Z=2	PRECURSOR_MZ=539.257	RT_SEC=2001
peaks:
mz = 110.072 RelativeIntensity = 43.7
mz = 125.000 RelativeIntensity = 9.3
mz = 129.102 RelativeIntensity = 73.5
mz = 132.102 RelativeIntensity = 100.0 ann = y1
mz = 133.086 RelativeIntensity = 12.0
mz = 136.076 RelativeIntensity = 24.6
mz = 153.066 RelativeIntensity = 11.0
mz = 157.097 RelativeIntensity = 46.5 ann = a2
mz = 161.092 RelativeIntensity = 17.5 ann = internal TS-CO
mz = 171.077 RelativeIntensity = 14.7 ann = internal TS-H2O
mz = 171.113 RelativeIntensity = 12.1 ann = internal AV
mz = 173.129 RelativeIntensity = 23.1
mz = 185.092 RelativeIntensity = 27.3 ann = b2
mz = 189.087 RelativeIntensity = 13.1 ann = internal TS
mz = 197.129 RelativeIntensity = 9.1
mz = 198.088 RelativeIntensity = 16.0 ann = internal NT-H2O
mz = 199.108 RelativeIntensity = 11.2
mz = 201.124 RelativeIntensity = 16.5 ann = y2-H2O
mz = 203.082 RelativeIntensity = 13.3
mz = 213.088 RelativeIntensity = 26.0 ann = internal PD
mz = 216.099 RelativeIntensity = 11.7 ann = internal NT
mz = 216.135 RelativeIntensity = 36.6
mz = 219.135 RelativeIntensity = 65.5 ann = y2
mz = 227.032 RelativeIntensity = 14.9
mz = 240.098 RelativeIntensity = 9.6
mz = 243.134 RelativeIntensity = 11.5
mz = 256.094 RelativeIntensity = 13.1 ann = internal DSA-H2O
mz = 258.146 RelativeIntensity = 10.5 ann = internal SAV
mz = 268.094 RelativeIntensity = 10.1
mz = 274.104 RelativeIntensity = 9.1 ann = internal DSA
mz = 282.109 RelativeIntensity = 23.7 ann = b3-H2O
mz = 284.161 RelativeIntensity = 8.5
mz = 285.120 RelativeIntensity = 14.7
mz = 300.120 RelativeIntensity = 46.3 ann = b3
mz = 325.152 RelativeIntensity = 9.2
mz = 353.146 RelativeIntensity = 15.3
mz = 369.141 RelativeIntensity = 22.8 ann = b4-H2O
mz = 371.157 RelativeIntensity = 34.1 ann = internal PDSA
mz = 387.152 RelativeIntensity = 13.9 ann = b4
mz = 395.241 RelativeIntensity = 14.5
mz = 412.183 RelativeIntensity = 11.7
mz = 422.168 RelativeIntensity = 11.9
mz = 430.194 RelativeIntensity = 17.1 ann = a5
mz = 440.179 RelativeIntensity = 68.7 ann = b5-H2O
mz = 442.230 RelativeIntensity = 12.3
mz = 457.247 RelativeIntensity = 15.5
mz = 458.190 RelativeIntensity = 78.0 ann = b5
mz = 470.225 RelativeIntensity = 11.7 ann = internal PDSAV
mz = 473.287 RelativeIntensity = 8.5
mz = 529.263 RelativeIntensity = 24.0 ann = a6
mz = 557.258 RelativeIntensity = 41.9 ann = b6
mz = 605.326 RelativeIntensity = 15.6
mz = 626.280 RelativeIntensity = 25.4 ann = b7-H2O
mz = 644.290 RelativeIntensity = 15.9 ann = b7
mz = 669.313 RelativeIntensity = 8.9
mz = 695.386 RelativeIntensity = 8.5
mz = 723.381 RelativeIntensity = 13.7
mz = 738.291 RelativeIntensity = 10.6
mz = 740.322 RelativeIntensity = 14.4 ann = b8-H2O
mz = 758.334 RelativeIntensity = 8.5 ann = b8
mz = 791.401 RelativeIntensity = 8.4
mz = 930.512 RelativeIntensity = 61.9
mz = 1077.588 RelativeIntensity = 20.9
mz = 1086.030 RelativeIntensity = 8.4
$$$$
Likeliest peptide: SPDSAVSNTSL
Conf.: 0.99
Modified residues: none
Formula: C43H72N12O20
Calculated monoisotopic mass: 1076.4986 Da
Intensity explained: 59%
Backbone bonds with an ion: 9 of 10
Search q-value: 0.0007
Taxon: Homo sapiens
Neutral mass: 1076.499 Da
Order taken from the database: S1-P2

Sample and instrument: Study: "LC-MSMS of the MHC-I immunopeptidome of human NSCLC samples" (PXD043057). The sample was taken from Homo sapiens. The sample: material: lung tumor tissue; clinical group: non-small cell lung carcinoma; extract: MHC class I immunoprecipitation (W6/32), eluted peptides. Take into account that no protease digestion was applied to these peptides. For these measurements the instrument was orbitrap.